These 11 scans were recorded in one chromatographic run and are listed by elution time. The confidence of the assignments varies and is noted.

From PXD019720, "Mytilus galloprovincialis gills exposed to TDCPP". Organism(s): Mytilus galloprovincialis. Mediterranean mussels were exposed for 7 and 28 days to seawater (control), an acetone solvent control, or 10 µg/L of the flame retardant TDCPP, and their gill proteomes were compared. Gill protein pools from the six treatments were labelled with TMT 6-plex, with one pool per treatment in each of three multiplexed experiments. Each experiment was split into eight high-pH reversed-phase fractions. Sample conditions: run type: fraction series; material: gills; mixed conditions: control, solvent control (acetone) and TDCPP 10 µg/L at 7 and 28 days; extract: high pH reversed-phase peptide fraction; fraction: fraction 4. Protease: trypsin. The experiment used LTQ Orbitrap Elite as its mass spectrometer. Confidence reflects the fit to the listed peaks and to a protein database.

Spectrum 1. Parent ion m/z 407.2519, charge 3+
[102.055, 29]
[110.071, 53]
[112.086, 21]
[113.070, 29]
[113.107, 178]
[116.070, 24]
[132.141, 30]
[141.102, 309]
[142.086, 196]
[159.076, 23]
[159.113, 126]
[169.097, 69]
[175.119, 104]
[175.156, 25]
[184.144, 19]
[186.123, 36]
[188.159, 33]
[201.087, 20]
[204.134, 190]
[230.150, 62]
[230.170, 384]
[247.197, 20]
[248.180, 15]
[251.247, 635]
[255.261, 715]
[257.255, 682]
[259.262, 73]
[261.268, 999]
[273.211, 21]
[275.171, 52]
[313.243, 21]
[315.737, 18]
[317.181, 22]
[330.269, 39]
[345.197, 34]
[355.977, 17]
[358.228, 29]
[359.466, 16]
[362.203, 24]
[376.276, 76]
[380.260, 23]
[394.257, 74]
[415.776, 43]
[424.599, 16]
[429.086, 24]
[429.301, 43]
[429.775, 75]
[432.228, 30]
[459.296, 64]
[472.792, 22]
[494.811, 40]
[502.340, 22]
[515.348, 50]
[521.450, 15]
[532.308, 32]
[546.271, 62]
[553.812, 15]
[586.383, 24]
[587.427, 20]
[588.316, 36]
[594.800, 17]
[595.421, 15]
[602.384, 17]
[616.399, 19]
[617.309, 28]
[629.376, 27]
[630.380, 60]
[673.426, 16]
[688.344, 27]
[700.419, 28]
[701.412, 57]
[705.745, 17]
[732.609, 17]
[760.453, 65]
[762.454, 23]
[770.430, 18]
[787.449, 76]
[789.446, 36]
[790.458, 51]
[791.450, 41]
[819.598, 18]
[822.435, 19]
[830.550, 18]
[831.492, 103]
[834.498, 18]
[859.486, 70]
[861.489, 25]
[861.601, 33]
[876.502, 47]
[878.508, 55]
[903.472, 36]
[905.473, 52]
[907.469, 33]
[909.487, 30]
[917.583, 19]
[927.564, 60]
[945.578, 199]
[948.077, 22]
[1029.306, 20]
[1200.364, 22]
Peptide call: unknown
Measured neutral mass: 1218.734 Da

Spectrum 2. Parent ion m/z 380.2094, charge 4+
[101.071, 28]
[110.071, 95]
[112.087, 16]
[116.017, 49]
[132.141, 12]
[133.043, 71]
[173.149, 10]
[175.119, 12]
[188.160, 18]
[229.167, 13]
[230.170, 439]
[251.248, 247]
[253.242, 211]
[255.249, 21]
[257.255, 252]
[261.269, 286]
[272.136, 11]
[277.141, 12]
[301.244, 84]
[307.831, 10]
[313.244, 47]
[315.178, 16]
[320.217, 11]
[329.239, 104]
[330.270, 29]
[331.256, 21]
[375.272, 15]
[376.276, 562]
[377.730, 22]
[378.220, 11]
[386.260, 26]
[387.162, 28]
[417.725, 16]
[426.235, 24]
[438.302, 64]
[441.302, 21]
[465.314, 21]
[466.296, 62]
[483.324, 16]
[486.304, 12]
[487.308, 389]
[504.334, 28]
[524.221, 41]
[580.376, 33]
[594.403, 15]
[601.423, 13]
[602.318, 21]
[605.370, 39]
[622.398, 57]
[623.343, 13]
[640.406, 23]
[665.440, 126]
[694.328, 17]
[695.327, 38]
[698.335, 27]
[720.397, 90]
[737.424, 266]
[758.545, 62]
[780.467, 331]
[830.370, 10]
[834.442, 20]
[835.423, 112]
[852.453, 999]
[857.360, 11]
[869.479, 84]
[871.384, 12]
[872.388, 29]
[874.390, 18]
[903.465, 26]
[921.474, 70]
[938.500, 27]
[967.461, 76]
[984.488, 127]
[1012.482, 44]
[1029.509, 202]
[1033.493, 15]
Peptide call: [TMT6plex]-VHRDDC[Carbamidomethyl]QK[TMT6plex] as its M+2 isotope 0.99
Mods: a TMT 6/10/11-plex tag on the N-terminus, carbamidomethylation on C6 and a TMT 6/10/11-plex tag on K8
Bonds covered: 7 of 7
Measured neutral mass: 1516.808 Da (M+2 peak)
Peak labels: imm(Q) (101.071) | imm(H) (110.071) | imm(R-NH3) (112.087) | imm(C(cam)) (133.043) | whole tag (230.170) | int RD (272.136) | a(1)+ (301.244) | b(1)+ (329.239) | y(1)+ (376.276) | int RDD (387.162) | b(5)-H2O++ (417.725) | a(2)+ (438.302) | b(2)+ (466.296) | y(2)-NH3+ (487.308) | y(2)+ (504.334) | int HRDD (524.221) | a(3)+ (594.403) | b(3)-NH3+ (605.370) | b(3)+ (622.398) | b(4)-NH3+ (720.397) | b(4)+ (737.424) | b(5)-H2O+ (834.442) | b(5)-NH3+ (835.423) | b(5)+ (852.453) | a(6)+ (984.488) | b(6)+ (1012.482) | y(6)-NH3+ (1033.493)

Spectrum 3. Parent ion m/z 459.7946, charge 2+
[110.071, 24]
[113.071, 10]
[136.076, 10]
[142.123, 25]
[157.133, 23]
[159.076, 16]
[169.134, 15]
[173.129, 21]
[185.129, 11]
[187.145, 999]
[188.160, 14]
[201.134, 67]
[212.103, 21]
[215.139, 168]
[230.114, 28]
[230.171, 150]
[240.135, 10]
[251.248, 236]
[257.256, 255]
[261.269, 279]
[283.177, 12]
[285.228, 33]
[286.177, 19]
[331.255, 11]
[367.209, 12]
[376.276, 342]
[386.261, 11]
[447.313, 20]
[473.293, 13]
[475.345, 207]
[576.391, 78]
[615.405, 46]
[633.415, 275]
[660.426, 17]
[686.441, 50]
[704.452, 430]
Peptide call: TLAGTVK[TMT6plex] 0.98
Mods: a TMT 6/10/11-plex tag on K7
Precursor error: -0.2 ppm
Bonds covered: 5 of 6
Protein match: Large ribosomal subunit protein uL11 (MGAL_10B088256, A0A8B6CEW5)
Position in protein: 124-130
Measured neutral mass: 917.575 Da
Peak labels: int LA-CO (157.133) | int GT (159.076) | int LA (185.129) | a(2)+ (187.145) | int AGT-H2O (212.103) | b(2)+ (215.139) | int AGT (230.114) | whole tag (230.171) | b(3)+ (286.177) | y(1)+ (376.276) | y(2)+ (475.345) | y(3)+ (576.391) | y(4)-H2O+ (615.405) | y(4)+ (633.415) | y(5)-H2O+ (686.441) | y(5)+ (704.452)

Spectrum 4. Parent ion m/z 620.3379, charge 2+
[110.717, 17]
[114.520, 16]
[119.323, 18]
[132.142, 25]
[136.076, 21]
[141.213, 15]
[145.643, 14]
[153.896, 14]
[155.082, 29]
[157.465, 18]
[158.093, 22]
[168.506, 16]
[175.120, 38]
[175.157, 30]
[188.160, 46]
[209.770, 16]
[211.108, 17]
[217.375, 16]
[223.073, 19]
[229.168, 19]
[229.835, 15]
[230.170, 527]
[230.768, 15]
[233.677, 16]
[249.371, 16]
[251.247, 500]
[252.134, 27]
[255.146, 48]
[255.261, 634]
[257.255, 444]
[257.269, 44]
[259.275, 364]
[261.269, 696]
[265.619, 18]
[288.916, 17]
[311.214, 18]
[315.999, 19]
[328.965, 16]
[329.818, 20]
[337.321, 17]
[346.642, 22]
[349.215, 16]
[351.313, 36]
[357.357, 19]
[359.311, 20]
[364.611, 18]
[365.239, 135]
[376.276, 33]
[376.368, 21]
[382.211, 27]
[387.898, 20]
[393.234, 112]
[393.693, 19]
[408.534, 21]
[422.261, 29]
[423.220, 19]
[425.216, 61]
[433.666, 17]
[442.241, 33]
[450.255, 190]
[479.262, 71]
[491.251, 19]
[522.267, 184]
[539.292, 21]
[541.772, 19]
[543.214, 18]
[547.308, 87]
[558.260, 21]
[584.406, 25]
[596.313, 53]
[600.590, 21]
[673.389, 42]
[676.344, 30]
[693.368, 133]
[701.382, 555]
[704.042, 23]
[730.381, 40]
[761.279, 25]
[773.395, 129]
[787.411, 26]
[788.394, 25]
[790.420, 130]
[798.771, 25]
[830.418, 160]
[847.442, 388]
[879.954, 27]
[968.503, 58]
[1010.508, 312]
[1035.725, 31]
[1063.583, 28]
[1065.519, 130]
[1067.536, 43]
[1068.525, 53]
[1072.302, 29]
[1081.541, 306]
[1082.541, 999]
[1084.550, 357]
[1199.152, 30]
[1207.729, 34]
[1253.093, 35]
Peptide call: [TMT6plex]-YGPPGPP[Oxidation]GPR 0.75
Measured neutral mass: 1238.661 Da
Peak labels: imm(Y) (136.076) | y(1)-NH3+ (158.093) | y(1)+ (175.120) | whole tag (230.170) | int GPP (252.134) | y(2)-NH3+ (255.146) | a(1)+ (365.239) | b(1)+ (393.234) | a(2)+ (422.261) | y(4)-NH3+ (425.216) | y(4)+ (442.241) | b(2)+ (450.255) | y(5)-NH3+ (522.267) | y(5)+ (539.292) | b(3)+ (547.308) | y(6)+ (596.313) | a(5)+ (673.389) | y(7)-NH3+ (676.344) | y(7)+ (693.368) | b(5)+ (701.382) | y(8)-NH3+ (773.395) | y(8)+ (790.420) | y(9)-NH3+ (830.418) | y(9)+ (847.442) | b(8)+ (968.503)

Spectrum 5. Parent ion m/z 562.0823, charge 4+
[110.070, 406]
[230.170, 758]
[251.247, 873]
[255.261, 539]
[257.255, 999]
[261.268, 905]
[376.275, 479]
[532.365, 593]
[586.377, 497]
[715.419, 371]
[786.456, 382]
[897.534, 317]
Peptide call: K[TMT6plex]LDEAVAAAHLDHLGVK[TMT6plex] 0.90
Mods: a TMT 6/10/11-plex tag on K1 and a TMT 6/10/11-plex tag on K17
Precursor error: +0.2 ppm
Bonds covered: 6 of 16
Protein match: Adenosylhomocysteinase (MGAL_10B091492, A0A8B6DSL8)
Position in protein: 390-406
Measured neutral mass: 2244.300 Da
Peak labels: imm(H) (110.070) | whole tag (230.170) | y(1)+ (376.275) | y(3)+ (532.365) | b(3)+ (586.377) | b(4)+ (715.419) | b(5)+ (786.456) | y(6)+ (897.534)

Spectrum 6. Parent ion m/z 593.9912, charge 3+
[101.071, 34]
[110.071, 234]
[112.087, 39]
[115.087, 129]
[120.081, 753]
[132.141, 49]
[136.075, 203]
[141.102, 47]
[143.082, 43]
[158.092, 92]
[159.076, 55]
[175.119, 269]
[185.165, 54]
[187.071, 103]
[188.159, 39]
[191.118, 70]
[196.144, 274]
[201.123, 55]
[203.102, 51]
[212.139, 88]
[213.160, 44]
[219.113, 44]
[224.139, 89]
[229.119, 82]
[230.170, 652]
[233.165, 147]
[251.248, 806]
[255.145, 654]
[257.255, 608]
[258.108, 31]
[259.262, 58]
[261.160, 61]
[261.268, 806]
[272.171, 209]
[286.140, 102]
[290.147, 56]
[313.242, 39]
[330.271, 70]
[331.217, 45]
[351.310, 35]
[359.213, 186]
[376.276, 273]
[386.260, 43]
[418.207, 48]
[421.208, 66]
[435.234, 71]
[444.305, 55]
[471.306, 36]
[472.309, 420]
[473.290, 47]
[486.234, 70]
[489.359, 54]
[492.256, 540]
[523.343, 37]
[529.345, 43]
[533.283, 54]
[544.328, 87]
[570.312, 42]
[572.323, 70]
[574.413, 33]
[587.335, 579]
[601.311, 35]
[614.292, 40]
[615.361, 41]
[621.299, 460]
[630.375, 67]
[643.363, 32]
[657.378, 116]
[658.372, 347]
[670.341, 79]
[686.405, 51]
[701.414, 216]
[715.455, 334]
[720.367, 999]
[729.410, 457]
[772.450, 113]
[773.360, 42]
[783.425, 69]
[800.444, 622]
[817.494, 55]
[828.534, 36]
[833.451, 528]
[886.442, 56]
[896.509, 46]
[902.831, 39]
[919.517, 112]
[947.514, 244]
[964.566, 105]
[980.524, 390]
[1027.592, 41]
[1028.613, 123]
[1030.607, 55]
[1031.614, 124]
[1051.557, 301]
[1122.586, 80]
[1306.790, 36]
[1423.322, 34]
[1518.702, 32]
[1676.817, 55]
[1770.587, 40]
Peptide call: NK[TMT6plex]DAAAFIVEGYPR 0.99
Mods: a TMT 6/10/11-plex tag on K2
Precursor error: -0.0 ppm
Bonds covered: 12 of 13
Protein match: adenylate kinase (MGAL_10B065799, A0A8B6BEU5)
Position in protein: 526-539
Measured neutral mass: 1778.952 Da
Peak labels: imm(R-NH3) (112.087) | int AA-CO (115.087) | imm(F) (120.081) | imm(Y) (136.075) | int AA (143.082) | y(1)-NH3+ (158.092) | int DA-CO (159.076) | y(1)+ (175.119) | int IV-CO (185.165) | int DA (187.071) | int AF-CO (191.118) | int VE-CO (201.123) | int IV (213.160) | int AF (219.113) | int VE (229.119) | whole tag (230.170) | int FI-CO (233.165) | y(2)-NH3+ (255.145) | int DAA (258.108) | int FI (261.160) | y(2)+ (272.171) | int VEG (286.140) | y(3)-NH3+ (418.207) | y(3)+ (435.234) | b(2)+ (472.309) | int K[TMT6plex]D (473.290) | y(4)+ (492.256) | int K[TMT6plex]DA (544.328) | b(3)-NH3+ (570.312) | b(3)+ (587.335) | y(5)+ (621.299) | a(4)+ (630.375) | b(4)+ (658.372) | a(5)+ (701.414) | y(6)+ (720.367) | b(5)+ (729.410) | a(6)+ (772.450) | b(6)-NH3+ (783.425) | b(6)+ (800.444) | y(7)+ (833.451) | a(7)+ (919.517) | b(7)+ (947.514) | y(8)+ (980.524) | y(9)+ (1051.557) | y(10)+ (1122.586)

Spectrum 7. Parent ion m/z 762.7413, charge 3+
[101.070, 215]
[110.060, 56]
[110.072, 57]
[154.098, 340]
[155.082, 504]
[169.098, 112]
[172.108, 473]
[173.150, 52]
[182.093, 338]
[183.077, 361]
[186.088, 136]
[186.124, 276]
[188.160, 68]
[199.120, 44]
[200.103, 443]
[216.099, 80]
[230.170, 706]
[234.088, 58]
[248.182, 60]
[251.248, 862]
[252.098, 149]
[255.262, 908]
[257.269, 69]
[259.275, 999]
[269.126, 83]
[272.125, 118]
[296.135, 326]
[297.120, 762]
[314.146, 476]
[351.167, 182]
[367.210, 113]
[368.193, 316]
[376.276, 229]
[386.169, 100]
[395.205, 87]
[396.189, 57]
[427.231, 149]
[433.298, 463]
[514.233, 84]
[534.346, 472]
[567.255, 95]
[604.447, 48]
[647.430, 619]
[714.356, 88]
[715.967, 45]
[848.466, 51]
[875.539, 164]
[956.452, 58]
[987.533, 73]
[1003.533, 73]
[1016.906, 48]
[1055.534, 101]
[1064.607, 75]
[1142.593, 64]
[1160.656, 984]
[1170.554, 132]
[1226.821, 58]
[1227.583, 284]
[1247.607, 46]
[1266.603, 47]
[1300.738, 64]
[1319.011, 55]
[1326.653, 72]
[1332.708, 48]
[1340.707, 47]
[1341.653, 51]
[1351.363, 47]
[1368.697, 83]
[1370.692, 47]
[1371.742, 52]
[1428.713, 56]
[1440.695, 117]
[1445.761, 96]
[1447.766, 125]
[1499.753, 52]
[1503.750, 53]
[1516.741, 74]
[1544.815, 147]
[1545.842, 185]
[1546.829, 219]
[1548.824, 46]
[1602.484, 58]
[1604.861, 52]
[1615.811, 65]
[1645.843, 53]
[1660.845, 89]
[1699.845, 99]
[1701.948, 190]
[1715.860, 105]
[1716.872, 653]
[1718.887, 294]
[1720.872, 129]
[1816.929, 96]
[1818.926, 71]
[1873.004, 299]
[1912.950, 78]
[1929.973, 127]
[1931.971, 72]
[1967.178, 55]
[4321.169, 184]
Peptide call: QANVGDVNTARPGMLDLTGK[TMT6plex] 0.90
Mods: a TMT 6/10/11-plex tag on K20
Precursor error: +0.9 ppm
Bonds covered: 9 of 19
Measured neutral mass: 2285.202 Da
Peak labels: a(1)+ (101.070) | a(2)+ (172.108) | b(2)-H2O+ (182.093) | b(2)-NH3+ (183.077) | b(2)+ (200.103) | whole tag (230.170) | int VGD (272.125) | b(3)-H2O+ (296.135) | b(3)-NH3+ (297.120) | b(3)+ (314.146) | y(1)+ (376.276) | int NVGD (386.169) | b(4)-H2O+ (395.205) | b(4)-NH3+ (396.189) | y(2)+ (433.298) | int PGMLD (514.233) | y(3)+ (534.346) | b(6)-H2O+ (567.255) | y(4)+ (647.430) | y(6)+ (875.539) | y(9)+ (1160.656) | y(14)+ (1701.948)

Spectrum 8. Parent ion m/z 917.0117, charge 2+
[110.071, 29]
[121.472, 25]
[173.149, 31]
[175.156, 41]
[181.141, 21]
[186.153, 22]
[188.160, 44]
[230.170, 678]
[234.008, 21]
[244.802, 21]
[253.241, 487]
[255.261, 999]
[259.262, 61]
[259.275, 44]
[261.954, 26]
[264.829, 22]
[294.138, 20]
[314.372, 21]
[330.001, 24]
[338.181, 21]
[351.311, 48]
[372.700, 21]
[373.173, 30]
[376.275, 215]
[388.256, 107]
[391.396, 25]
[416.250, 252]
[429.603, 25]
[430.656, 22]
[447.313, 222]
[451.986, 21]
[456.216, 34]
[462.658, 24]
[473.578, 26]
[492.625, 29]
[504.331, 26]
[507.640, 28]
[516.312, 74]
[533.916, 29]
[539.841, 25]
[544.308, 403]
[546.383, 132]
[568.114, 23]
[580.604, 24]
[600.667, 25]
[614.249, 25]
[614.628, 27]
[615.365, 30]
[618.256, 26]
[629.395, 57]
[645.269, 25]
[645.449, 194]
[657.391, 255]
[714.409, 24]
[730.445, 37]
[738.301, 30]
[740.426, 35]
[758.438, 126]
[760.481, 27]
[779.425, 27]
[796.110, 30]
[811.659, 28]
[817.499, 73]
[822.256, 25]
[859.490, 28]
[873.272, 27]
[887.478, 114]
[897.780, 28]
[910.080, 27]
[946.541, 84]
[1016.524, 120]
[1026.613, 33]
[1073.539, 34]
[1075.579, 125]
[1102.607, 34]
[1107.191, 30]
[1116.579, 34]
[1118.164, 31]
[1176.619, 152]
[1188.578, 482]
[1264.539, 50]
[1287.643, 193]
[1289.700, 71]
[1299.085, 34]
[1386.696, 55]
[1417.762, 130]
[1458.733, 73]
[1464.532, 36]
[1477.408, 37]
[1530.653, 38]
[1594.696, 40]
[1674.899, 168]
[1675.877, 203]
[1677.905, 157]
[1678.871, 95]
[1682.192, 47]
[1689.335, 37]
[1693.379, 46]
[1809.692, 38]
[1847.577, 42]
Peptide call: [TMT6plex]-WQLTEEGDVVAK[TMT6plex] 0.75
Measured neutral mass: 1832.009 Da
Peak labels: whole tag (230.170) | y(1)+ (376.275) | a(1)+ (388.256) | b(1)+ (416.250) | y(2)+ (447.313) | a(2)+ (516.312) | b(2)+ (544.308) | y(3)+ (546.383) | a(3)+ (629.395) | y(4)+ (645.449) | b(3)+ (657.391) | a(4)+ (730.445) | b(4)-H2O+ (740.426) | b(4)+ (758.438) | y(5)+ (760.481) | y(6)+ (817.499) | a(5)+ (859.490) | b(5)+ (887.478) | y(7)+ (946.541) | b(6)+ (1016.524) | b(7)+ (1073.539) | y(8)+ (1075.579) | y(9)+ (1176.619) | b(8)+ (1188.578) | b(9)+ (1287.643) | y(10)+ (1289.700) | b(10)+ (1386.696) | y(11)+ (1417.762)

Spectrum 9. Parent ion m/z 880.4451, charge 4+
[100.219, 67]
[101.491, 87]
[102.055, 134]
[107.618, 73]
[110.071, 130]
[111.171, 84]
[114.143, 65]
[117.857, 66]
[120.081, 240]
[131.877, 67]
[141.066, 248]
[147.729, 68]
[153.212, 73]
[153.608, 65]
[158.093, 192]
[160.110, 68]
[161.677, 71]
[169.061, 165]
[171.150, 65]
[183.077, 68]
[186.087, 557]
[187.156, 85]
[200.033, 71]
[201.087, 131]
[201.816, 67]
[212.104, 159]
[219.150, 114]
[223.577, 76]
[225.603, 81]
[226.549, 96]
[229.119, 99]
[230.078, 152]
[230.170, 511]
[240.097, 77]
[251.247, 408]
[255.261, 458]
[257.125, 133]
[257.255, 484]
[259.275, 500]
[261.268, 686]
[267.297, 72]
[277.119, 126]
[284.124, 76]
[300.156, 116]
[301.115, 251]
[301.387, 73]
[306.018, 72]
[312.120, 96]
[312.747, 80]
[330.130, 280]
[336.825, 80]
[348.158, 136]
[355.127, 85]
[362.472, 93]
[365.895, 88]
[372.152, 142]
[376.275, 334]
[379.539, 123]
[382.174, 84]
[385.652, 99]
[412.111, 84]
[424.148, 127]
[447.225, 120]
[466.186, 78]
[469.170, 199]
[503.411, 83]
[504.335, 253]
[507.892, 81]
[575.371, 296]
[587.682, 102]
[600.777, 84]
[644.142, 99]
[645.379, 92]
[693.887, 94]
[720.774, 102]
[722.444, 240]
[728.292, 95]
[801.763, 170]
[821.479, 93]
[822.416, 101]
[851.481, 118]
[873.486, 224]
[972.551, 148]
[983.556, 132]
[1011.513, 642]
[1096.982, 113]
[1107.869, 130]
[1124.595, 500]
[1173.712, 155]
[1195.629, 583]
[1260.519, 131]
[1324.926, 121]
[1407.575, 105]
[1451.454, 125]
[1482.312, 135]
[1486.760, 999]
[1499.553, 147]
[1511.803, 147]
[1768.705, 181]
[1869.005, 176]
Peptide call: ANADNVEAEFVVESAEK[TMT6plex]PGHAIC[Carbamidomethyl]EFAQK[TMT6plex] 0.90
Mods: a TMT 6/10/11-plex tag on K17, carbamidomethylation on C23 and a TMT 6/10/11-plex tag on K28
Precursor error: -1.1 ppm
Bonds covered: 12 of 27
Protein match: UspA domain-containing protein (MGAL_10B072729, A0A8B6GM25)
Position in protein: 74-101
Measured neutral mass: 3517.751 Da
Peak labels: imm(E) (102.055) | imm(H) (110.071) | imm(F) (120.081) | a(2)+ (158.093) | b(2)-NH3+ (169.061) | b(2)+ (186.087) | whole tag (230.170) | b(3)-NH3+ (240.097) | b(3)+ (257.125) | int VEA (300.156) | int NAD (301.115) | int EAE-H2O (312.120) | int EAE (330.130) | int AEF (348.158) | b(4)-NH3+ (355.127) | b(4)+ (372.152) | y(1)+ (376.275) | int AEFV (447.225) | b(5)-NH3+ (469.170) | y(2)+ (504.335) | y(3)+ (575.371) | int SAEK[TMT6plex] (645.379) | y(4)+ (722.444) | y(5)+ (851.481) | y(6)+ (1011.513) | y(7)+ (1124.595) | y(8)+ (1195.629) | y(11)+ (1486.760)

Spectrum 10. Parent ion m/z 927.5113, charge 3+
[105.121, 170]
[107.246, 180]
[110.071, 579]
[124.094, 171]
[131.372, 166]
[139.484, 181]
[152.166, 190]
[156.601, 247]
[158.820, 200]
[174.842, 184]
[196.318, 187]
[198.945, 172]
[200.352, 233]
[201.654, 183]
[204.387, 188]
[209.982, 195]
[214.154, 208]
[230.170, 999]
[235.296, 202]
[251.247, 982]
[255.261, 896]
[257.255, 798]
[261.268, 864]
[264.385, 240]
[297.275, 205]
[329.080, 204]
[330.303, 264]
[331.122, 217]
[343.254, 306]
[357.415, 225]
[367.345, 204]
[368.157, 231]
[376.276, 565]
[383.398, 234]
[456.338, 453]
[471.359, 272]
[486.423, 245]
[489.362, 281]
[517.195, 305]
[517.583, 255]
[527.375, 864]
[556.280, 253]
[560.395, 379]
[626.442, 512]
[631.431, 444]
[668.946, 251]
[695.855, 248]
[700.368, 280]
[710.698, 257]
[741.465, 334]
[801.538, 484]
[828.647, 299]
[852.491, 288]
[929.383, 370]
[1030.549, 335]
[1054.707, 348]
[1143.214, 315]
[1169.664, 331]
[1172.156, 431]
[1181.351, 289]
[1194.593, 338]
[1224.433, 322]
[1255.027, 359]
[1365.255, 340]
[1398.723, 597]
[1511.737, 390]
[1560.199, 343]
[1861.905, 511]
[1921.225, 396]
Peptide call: [TMT6plex]-LIAVN[Deamidated]NSNLDNVTHEDAVAALK[TMT6plex] 0.90
Mods: a TMT 6/10/11-plex tag on the N-terminus, deamidation on N5 and a TMT 6/10/11-plex tag on K22
Precursor error: -0.0 ppm
Bonds covered: 12 of 21
Protein match: Disks large protein 1 (MGAL_10B041582, A0A8B6ENN7)
Position in protein: 234-255
Measured neutral mass: 2779.512 Da
Peak labels: imm(H) (110.071) | whole tag (230.170) | b(1)+ (343.254) | int THE (368.157) | y(1)+ (376.276) | b(2)+ (456.338) | y(2)+ (489.362) | b(3)+ (527.375) | y(3)+ (560.395) | b(4)+ (626.442) | y(4)+ (631.431) | b(5)+ (741.465) | y(6)+ (801.538) | b(9)+ (1169.664) | b(11)+ (1398.723)

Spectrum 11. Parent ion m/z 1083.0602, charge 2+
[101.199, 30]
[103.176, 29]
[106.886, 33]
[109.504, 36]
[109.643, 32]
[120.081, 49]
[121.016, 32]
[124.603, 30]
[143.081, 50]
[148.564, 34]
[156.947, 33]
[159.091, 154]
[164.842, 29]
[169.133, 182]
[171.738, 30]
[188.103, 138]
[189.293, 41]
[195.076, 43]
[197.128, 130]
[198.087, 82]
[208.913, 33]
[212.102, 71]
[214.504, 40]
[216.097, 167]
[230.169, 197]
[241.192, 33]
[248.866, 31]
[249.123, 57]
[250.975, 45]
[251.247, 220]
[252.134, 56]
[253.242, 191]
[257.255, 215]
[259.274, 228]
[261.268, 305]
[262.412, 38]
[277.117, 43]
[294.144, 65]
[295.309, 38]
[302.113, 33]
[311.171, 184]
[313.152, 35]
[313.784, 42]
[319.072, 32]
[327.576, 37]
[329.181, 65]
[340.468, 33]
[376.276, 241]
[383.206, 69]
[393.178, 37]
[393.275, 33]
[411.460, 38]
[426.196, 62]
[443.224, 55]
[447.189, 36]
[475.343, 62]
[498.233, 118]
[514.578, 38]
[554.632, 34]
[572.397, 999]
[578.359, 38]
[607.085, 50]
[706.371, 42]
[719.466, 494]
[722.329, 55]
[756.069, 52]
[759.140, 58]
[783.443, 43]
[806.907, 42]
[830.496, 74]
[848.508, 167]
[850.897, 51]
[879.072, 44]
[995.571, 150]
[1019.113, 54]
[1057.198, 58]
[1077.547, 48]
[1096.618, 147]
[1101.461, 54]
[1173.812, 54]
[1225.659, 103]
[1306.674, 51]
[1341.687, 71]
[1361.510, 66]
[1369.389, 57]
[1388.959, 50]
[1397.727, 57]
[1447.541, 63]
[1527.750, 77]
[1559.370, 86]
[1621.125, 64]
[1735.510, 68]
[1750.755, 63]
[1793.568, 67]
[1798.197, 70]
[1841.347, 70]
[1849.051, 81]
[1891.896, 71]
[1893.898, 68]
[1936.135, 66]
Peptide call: NTLNPVWDETFEFPVK[TMT6plex] 0.99
Mods: a TMT 6/10/11-plex tag on K16
Precursor error: +0.7 ppm
Bonds covered: 11 of 15
Measured neutral mass: 2164.106 Da
Peak labels: imm(F) (120.081) | imm(W) (159.091) | a(2)+ (188.103) | b(2)-H2O+ (198.087) | b(2)+ (216.097) | whole tag (230.169) | b(3)-H2O+ (311.171) | b(3)+ (329.181) | y(1)+ (376.276) | int PVW (383.206) | b(4)-NH3+ (426.196) | b(4)+ (443.224) | y(2)+ (475.343) | int PVWD (498.233) | y(3)+ (572.397) | y(4)+ (719.466) | y(5)-H2O+ (830.496) | y(5)+ (848.508) | y(6)+ (995.571) | y(7)+ (1096.618) | y(8)+ (1225.659)